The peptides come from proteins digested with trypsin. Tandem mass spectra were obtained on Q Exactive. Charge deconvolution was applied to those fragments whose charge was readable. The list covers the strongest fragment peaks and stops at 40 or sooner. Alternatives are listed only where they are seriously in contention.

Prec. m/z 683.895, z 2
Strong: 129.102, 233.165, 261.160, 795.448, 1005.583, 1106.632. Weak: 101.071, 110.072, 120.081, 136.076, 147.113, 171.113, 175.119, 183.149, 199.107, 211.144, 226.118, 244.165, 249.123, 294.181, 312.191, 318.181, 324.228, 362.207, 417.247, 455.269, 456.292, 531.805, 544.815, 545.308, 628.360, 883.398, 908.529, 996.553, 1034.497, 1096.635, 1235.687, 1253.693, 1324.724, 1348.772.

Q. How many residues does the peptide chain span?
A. 11 residues long.

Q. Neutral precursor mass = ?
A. Neutral mass = 2 × (m/z − 1.00728) = 1365.775 Da.

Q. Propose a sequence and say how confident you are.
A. IFTPLLHQIER
Estimated confidence: firm

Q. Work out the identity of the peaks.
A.
* 175.119 = y1
* 417.247 = y3
* 545.308 = y4
* 795.448 = y6
* 908.529 = y7
* 1005.583 = y8
* 1106.632 = y9
* 1253.693 = y10
* 261.160 = b2
* 362.207 = b3
* 544.815 = y9-H2O++
* 1235.687 = y10-H2O
* 233.165 = a2
* 171.113 = int(TP-CO)
* 183.149 = int(PL-CO)
* 199.107 = int(TP)
* 211.144 = int(PL)
* 249.123 = int(FT)
* 294.181 = int(TPL-H2O)
* 312.191 = int(TPL)
* 324.228 = int(PLL)
* 101.071 = imm. Q
* 110.072 = imm. H
* 120.081 = imm. F